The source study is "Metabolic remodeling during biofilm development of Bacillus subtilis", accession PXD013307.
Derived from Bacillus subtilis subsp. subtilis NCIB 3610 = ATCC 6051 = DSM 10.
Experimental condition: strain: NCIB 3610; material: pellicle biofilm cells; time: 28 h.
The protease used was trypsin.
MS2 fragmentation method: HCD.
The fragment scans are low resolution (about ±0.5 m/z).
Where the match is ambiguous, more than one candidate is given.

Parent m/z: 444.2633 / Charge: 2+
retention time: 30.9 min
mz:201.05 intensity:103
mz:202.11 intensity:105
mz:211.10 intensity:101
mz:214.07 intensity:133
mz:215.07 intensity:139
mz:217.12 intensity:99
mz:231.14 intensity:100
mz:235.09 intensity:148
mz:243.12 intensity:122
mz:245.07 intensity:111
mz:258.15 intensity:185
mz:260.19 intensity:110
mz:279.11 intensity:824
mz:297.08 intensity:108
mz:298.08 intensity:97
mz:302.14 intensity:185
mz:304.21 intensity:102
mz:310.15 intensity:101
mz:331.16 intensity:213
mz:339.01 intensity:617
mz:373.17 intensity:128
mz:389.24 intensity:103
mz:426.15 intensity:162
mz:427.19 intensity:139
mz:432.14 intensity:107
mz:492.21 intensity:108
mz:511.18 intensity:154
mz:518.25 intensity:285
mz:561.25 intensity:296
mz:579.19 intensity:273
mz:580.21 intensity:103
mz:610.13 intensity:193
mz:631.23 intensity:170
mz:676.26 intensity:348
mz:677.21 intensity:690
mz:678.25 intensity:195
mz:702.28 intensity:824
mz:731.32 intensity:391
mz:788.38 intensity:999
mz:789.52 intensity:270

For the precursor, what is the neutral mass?
A neutral mass of 886.512 Da follows from (m/z − 1.00728) × 2.

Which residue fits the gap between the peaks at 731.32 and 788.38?
Subtraction gives 57.06, which matches the residue mass of glycine (G) (57.02).

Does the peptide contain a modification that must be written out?
None to report.

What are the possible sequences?
VGGLTEALK - 99%

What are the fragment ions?
214.07 -> b3; 243.12 -> y2-NH3; 260.19 -> y2; 331.16 -> y3; 561.25 -> y5; 731.32 -> y7; 788.38 -> y8; 789.52 -> y8+i

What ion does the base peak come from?
m/z 788.38 is due to y8, that is, the last 8 residues (GGLTEALK), charge 1+.

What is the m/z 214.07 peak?
The peak at m/z 214.07 is assigned to b3, which represents the first 3 residues (VGG), charge 1+.